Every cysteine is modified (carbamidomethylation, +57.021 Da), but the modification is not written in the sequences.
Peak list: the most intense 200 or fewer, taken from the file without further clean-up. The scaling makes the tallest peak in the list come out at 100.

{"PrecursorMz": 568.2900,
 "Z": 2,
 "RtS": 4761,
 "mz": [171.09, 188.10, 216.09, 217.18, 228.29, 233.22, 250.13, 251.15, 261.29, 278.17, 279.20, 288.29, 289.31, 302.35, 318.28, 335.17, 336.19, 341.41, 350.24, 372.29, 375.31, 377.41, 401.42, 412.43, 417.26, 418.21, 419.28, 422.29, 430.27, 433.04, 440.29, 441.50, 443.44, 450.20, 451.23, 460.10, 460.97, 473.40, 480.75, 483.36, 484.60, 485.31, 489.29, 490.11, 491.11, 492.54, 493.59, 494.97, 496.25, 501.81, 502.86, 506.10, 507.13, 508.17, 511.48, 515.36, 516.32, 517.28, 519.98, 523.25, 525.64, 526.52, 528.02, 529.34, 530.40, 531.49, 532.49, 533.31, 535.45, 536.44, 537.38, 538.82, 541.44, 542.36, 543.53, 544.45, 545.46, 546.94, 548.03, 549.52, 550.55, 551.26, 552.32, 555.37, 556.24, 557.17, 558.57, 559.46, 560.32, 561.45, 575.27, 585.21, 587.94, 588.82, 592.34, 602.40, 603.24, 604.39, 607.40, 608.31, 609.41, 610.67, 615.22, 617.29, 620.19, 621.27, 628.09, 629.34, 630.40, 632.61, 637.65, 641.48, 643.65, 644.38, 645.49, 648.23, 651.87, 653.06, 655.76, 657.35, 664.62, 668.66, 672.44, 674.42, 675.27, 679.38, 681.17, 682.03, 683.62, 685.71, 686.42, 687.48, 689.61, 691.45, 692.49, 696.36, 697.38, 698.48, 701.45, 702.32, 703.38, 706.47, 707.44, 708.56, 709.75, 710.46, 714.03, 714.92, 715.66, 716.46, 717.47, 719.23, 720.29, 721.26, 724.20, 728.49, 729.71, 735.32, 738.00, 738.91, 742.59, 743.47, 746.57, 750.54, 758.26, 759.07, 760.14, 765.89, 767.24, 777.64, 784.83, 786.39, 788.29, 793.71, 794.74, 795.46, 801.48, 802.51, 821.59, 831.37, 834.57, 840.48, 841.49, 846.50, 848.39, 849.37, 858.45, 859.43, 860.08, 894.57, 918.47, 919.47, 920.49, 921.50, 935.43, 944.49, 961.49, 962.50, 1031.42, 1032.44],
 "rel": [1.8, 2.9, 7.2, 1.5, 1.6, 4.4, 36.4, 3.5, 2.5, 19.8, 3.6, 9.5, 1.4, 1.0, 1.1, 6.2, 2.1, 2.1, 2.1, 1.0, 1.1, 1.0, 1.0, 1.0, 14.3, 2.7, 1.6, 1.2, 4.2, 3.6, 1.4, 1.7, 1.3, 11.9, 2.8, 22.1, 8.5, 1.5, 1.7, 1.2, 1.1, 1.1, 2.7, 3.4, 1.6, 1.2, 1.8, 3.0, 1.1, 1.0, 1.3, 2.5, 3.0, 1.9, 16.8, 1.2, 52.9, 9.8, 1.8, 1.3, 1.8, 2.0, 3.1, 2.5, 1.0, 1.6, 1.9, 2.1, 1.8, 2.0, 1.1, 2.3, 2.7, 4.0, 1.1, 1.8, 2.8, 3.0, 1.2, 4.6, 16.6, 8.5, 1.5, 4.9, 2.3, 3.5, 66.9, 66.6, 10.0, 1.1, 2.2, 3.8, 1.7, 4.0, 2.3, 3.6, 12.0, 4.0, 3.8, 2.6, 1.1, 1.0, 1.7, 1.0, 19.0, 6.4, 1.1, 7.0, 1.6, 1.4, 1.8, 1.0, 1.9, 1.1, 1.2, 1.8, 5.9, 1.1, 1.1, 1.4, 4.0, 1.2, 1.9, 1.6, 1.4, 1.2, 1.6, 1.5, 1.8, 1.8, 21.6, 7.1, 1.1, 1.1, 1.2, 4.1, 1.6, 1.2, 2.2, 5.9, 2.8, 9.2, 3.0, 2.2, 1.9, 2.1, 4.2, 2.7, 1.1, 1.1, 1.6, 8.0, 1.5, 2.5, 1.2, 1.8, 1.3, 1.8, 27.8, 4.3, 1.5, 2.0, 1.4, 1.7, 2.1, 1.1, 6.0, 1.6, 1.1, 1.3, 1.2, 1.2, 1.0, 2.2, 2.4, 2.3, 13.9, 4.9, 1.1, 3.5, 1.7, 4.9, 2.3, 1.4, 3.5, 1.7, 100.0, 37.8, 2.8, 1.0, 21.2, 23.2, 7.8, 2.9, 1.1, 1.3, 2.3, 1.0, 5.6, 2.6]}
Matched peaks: 250.13 -> a2; 278.17 -> b2; 288.29 -> y2; 335.17 -> b3; 417.26 -> y3; 418.21 -> y3 iso1; 450.20 -> b4; 451.23 -> b4 iso1; 489.29 -> b5-H2O; 507.13 -> b5; 511.48 -> y9++; 516.32 -> y4; 517.28 -> y4 iso1; 603.24 -> b6-NH3; 604.39 -> b6-NH3 iso1; 620.19 -> b6; 621.27 -> b6 iso1; 629.34 -> y5; 630.40 -> y5 iso1; 686.42 -> y6; 687.48 -> y6 iso1; 702.32 -> b7-NH3; 703.38 -> b7-NH3 iso1; 801.48 -> y7; 802.51 -> y7 iso1; 831.37 -> b8-NH3; 840.48 -> y8-H2O; 848.39 -> b8; 849.37 -> b8 iso1; 858.45 -> y8; 859.43 -> y8 iso1; 961.49 -> b9; 962.50 -> b9 iso1
Leading candidate: NYGDGIVELR
Match confidence: near certain
Modifications: none | Explained intensity: 42% | Backbone bonds with an ion: 9 of 9 | Neutral mass: 1134.565 Da | Order not fixed by the main ion series: none

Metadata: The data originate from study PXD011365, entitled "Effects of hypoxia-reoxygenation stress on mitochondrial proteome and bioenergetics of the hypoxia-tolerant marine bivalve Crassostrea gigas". Sample: Magallana gigas. Conditions of this sample: material: gill mitochondria; extract: phosphoprotein-enriched mitochondrial proteins. Proteins were proteolysed with trypsin. Fragmentation was done with CID. MS2 resolution: low (0.5 m/z tolerance).